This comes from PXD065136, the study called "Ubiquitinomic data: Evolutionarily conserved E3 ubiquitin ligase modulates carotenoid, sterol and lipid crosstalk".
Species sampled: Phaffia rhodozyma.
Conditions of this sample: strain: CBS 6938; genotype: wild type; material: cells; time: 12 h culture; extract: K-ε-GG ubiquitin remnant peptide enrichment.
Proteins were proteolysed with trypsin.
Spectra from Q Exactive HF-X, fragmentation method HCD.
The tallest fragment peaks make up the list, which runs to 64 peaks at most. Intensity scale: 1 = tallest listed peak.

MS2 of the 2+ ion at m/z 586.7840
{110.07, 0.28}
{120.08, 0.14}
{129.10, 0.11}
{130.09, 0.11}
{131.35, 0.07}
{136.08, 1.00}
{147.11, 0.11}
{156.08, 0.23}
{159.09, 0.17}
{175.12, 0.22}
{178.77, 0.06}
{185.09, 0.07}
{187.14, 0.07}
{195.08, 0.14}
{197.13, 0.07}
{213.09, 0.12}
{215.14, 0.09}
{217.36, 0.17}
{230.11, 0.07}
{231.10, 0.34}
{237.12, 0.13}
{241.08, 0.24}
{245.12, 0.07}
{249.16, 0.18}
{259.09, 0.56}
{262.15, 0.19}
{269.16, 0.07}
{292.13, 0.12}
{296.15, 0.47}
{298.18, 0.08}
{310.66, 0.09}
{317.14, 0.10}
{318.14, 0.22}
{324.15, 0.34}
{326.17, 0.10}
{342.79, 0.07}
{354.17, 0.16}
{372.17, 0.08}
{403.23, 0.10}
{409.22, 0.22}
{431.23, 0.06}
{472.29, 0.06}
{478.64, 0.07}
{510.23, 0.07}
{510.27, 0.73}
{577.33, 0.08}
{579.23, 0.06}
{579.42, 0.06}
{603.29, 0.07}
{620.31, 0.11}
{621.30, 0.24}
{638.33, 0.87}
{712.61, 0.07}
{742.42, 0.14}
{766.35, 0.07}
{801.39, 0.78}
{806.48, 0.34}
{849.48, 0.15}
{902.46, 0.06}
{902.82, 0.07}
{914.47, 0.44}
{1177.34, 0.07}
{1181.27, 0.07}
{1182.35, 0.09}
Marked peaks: 175.12 y1+, 262.15 y2+, 409.22 y3+, 510.27 y4+, 638.33 y5+, 801.39 y6+, 914.47 y7+, 259.09 b2+, 372.17 b3+, 245.12 y2-NH3+, 620.31 y5-H2O+, 621.30 y5-NH3+, 310.66 y5-H2O++, 241.08 b2-H2O+, 354.17 b3-H2O+, 231.10 a2+, 230.11 internal QT, 292.13 internal YQ, 120.08 imm. F, 136.08 imm. Y
Shortlist:
1. EELYQTFSR (confident, 99%)
Modifications: none
Formula: C52H77N13O18
Explained intensity: 55%
Backbone bonds with an ion: 7 of 8
Protein: Elongation factor 2 (A0A0F7SHF5)
Order taken from the database: none